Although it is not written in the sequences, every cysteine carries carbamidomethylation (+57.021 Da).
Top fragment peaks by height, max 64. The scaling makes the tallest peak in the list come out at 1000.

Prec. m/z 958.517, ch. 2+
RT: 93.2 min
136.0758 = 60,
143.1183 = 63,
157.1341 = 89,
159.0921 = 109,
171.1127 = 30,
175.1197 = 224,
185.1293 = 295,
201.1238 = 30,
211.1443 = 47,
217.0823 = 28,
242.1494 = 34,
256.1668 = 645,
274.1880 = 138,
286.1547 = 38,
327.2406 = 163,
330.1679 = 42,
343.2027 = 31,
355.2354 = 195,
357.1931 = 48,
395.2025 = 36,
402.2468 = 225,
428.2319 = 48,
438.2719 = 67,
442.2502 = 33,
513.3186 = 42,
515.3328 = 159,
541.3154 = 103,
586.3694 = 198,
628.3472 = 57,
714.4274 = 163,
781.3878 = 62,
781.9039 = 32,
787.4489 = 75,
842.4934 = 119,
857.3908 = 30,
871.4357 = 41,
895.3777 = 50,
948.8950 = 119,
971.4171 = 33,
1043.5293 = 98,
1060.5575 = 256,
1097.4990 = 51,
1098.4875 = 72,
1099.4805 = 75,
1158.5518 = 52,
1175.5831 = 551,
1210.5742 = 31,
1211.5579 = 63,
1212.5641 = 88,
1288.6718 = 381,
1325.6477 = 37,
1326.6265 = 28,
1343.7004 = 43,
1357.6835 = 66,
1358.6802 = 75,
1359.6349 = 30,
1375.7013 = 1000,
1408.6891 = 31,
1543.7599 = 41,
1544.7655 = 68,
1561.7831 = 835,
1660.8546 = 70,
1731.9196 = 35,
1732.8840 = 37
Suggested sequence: ALAVWSLDW(+31.99)QQALQVR, 90%
Formula: C87H134N24O25
Backbone bonds with an ion: 14 of 15
Organism: Homo sapiens
Measured neutral mass: 1915.019 Da
Order taken from the database: A1-L2
Labelled peaks: y11 1375.7013; y12 1561.7831; b3 256.1668; y9 1175.5831; y10 1288.6718; b2 185.1293; y8 1060.5575; y3 402.2468; y1 175.1197; y5 586.3694; b4 355.2354; a4 327.2406; y6 714.4274; y4 515.3328; y2 274.1880; y7 842.4934; imm W 159.0921; b5 541.3154; y8-NH3 1043.5293; a2 157.1341; y11-NH3 1358.6802; y13 1660.8546; y12-NH3 1544.7655; y11-H2O 1357.6835; int. AV-CO 143.1183; y12^2 781.3878; b6 628.3472; y9-NH3 1158.5518; int. AVW 357.1931; a5 513.3186; y12-H2O 1543.7599; int. VW 286.1547; int. LQ 242.1494; int. SL 201.1238; int. AV 171.1127

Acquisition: The sample was prepared from Homo sapiens. Proteins were proteolysed with trypsin. Instrument: Orbitrap Fusion (fragmentation by HCD).